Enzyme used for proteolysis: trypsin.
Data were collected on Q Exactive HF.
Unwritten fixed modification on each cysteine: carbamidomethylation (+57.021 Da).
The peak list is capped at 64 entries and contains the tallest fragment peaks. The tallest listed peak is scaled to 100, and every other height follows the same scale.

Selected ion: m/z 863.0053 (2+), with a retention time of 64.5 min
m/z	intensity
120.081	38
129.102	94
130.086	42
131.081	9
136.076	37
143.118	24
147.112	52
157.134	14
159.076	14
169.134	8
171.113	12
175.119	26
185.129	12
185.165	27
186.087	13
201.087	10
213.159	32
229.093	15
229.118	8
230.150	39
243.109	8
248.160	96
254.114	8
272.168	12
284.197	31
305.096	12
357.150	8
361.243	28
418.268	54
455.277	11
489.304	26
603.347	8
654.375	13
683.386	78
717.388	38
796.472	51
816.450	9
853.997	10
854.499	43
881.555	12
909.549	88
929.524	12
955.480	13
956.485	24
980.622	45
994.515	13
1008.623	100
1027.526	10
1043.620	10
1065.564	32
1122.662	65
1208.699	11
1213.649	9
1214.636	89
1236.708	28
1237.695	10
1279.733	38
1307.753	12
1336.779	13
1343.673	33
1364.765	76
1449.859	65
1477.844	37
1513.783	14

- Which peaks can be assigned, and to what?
  129.10 y1-H2O, 130.09 y1-NH3, 143.12 int(LG-CO), 147.11 y1, 157.13 a2, 171.11 int(LG), 185.13 b2, 185.17 int(LV-CO), 186.09 int(NA), 213.16 int(LV), 229.09 int(NN), 229.12 int(LD), 230.15 y2-H2O, 243.11 int(NAG), 248.16 y2, 357.15 int(NNAG), 361.24 y3, 418.27 y4, 455.28 b5, 489.30 y5, 603.35 y6, 654.38 b13^2+, 683.39 b7, 717.39 y7, 796.47 b8, 816.45 y8, 854.00 precursor-H2O^2+, 854.50 precursor-NH3^2+, 881.56 a9, 909.55 b9, 980.62 a10, 1008.62 b10, 1122.66 b11, 1236.71 b12, 1307.75 b13, 1336.78 a14, 1364.77 b14, 1449.86 a15, 1477.84 b15

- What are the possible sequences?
  ALGGRLDILVNNAGLTK
Probability correct: 99%

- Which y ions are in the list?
  y1, y2, y3, y4, y5, y6, y7 and y8.

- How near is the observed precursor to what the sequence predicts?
  Taking 863.0045 as the calculated m/z, the error equals +0.9 ppm.

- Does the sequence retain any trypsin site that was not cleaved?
  1, on the C-terminal side of R5.